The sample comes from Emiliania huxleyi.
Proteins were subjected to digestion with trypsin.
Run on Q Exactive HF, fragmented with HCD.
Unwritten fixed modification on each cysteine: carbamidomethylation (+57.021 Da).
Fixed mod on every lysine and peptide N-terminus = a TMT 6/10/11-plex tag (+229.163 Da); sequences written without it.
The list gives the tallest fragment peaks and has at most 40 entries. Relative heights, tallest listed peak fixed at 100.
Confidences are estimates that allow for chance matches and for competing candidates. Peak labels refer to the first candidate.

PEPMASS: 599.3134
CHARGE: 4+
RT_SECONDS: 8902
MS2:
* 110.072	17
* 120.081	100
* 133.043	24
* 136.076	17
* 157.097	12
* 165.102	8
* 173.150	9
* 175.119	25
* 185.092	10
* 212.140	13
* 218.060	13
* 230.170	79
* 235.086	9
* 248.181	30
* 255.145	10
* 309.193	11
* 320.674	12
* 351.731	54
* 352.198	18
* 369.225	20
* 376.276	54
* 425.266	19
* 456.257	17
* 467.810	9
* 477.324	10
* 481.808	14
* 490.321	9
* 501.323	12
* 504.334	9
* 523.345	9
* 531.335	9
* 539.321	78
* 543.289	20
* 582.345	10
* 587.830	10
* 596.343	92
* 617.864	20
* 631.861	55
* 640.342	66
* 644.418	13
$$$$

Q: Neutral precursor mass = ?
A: By the relation M = (m/z − 1.00728) × 4, M is 2393.224 Da.

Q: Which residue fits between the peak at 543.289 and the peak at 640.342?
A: A residue mass of 97.053, that of proline (P), matches the observed gap of 97.053.

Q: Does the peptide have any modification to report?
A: No, nothing to report.

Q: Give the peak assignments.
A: 175.119 -> y1 +R, 369.225 -> y3 +PP, 456.257 -> y4 +S, 543.289 -> y5 +S, 640.342 -> y6 +P, 320.674 -> y6++, 351.731 -> b2++ +KD, 425.266 -> b3++ +F, 481.808 -> b4++ +L, 539.321 -> b5++ +D, 596.343 -> b6++ +N, 631.861 -> b7++ +A, 255.145 -> y2-NH3, 352.198 -> y3-NH3, 587.830 -> b6-NH3++, 157.097 -> internal-PS-CO, 185.092 -> internal-PS, 218.060 -> internal-CG, 120.081 -> imm(F), 133.043 -> imm(C(cam)), 230.170 -> cleaved tag

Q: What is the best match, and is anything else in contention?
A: KDFLDNAFCGQPSSPPR, probability 99%

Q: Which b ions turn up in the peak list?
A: b2, b3, b4, b5, b6 and b7.

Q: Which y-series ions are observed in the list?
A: y1, y3, y4, y5 and y6.

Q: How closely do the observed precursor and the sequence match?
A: Using the theoretical m/z of 599.3124, one obtains an error of +1.7 ppm.